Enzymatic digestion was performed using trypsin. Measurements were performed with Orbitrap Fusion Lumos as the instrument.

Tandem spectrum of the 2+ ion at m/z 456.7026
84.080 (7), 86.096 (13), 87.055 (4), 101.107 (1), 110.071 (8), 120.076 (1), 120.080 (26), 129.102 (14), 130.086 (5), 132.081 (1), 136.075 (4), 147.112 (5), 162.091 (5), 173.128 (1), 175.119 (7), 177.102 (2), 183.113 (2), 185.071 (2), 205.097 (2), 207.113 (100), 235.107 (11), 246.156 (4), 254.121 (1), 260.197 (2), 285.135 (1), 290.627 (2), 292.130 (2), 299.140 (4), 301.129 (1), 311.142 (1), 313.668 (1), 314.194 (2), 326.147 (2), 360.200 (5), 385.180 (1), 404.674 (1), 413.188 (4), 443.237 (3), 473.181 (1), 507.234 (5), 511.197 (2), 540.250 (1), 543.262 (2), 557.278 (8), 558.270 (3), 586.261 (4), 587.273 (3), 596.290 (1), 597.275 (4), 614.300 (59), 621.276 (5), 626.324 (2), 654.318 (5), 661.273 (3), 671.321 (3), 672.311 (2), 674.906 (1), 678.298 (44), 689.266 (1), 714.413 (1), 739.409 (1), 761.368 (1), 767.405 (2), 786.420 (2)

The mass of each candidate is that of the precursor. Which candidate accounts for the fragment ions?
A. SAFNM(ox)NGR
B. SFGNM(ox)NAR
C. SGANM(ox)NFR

Best fit: B
Matched b and y ions by option: 2 for A, 11 for B and 2 for C.

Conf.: firm, 99%
Fragment assignments:
* 207.113 = a2
* 614.300 = y6-64
* 678.298 = y6
* 120.080 = F immonium
* 235.107 = b2
* 175.119 = y1
* 360.200 = y3
* 621.276 = y5
* 507.234 = y4
* 87.055 = N immonium
* 246.156 = y2
* 413.188 = y7^2
* 661.273 = y6-17
* 443.237 = y4-64
* 292.130 = b3
* 177.102 = int. FG-28
* 205.097 = int. FG
* 311.142 = y5^2
* 404.674 = y7-17^2
* 761.368 = y7-64
* 254.121 = y4^2
Probable second peptide in the scan: HYDGLLNSGHTR [z=3] - b2 301.129, b4 473.181, y5 557.278, b5 586.261, y6 671.321